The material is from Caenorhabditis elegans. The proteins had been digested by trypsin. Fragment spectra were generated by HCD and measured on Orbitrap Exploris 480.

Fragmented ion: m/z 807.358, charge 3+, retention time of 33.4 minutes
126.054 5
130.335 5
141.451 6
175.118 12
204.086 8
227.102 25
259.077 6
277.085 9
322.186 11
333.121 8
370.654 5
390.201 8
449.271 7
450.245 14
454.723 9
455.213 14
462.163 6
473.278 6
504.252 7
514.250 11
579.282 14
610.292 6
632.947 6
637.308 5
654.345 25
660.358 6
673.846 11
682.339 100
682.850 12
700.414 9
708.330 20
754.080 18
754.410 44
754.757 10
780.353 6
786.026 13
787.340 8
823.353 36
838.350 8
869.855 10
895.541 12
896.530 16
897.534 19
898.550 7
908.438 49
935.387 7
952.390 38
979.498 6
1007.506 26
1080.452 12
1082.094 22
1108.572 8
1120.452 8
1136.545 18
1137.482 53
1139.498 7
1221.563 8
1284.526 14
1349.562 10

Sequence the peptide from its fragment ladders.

Precursor m/z = 807.358, charge = 3+, neutral mass = 2419.052 Da.

y ladder from the C-terminus, baseline water + proton = 19.018:
y1 175.118: +156.100 = R
y2 322.186: +147.068 = F
y3 450.245: +128.059 = Q
y4 579.282: +129.037 = E
y5 708.330: +129.048 = E
y6 823.353: +115.023 = D
y7 952.390: +129.037 = E
y8 1080.452: +128.062 = Q
y9 1137.482: +57.030 = G
y10 1284.526: +147.044 = M(+15.99)
Step from the last y ion to MH+: 1135.53 = unidentified residues

b series, read from the N-terminus, beginning at a proton (1.007):
b 514.250: +513.243 = unidentified residues
b 682.339: +168.089 = a mass that would fit A + P
b 908.438: +226.099 = a mass that would fit E + P
b 1007.506: +99.068 = V
b 1136.545: +129.039 = E

Putting the steps together: [513.243 Da][168.089 Da][226.099 Da]VEM[Oxidation]GQEDEEQFR. This is not a full sequence.

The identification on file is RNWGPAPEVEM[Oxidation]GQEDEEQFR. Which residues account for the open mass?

Gap 513.243 -> RNWG (513.245)
Gap 168.089 -> PA (168.090)
Gap 226.099 -> PE (226.095)
Its calculated mass is 2419.050 Da, and the precursor gives 2419.052.

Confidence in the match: secure
Interpreted peaks: {"175.118": "y1+", "227.102": "internal PE", "277.085": "internal EM[Oxidation]", "322.186": "y2+", "333.121": "internal M[Oxidation]GQ", "390.201": "b7++", "450.245": "y3+", "454.723": "b8++", "455.213": "internal PEVE", "462.163": "internal EM[Oxidation]GQ", "504.252": "b9++", "514.250": "b4+", "579.282": "y4+", "654.345": "a6+", "682.339": "b6+", "708.330": "y5+", "786.026": "p-CH4SO+++", "823.353": "y6+", "869.855": "y14++", "908.438": "b8+", "935.387": "y7-NH3+", "952.390": "y7+", "1007.506": "b9+", "1080.452": "y8+", "1120.452": "y9-NH3+", "1136.545": "b10+", "1137.482": "y9+", "1284.526": "y10+", "1349.562": "y11-CH4SO+"}